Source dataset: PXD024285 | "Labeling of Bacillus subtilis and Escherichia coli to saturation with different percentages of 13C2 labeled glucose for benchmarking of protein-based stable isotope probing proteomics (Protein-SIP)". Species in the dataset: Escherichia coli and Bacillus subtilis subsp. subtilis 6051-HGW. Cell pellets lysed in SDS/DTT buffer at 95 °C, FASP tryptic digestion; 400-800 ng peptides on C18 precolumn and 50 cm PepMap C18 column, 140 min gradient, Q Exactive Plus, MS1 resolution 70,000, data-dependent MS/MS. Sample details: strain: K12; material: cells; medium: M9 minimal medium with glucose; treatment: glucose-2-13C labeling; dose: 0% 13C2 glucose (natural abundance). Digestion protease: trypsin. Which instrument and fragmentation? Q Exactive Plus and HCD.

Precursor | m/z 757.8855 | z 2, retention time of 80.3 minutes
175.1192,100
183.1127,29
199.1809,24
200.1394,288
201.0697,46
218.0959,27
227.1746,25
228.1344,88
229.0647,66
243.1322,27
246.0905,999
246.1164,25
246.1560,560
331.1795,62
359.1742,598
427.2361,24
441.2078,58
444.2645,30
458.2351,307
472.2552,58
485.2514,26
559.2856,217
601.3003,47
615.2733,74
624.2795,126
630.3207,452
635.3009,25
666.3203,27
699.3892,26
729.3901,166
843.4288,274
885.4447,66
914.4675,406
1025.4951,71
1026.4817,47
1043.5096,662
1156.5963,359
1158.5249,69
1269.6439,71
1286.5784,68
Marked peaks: 175.1192: y1 +R | 246.1560: y2 +A | 458.2351: y4 +PD | 559.2856: y5 +T | 630.3207: y6 +A | 729.3901: y7 +V | 843.4288: y8 +N | 914.4675: y9 +A | 1043.5096: y10 +E | 1156.5963: y11 +I | 246.0905: b2 +MN | 359.1742: b3 +I | 472.2552: b4 +I | 601.3003: b5 +E | 885.4447: b8 +ANV | 441.2078: y4-NH3 | 1025.4951: y10-H2O | 1026.4817: y10-NH3 | 229.0647: b2-NH3 | 218.0959: a2 | 331.1795: a3 | 444.2645: a4 | 199.1809: internal II-CO | 200.1394: internal NI-CO | 227.1746: internal II | 228.1344: internal NI | 243.1322: internal IE
Candidates, best first:
1) MNIIEANVATPDAR, 0.99
Mods: none | Monoisotopic mass: 1513.7559 Da | Bonds covered: 11 of 13 | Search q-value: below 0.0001 | Organism: Escherichia coli | Measured neutral mass: 1513.756 Da | Residues the ladder does not order: M1-N2, P11-D12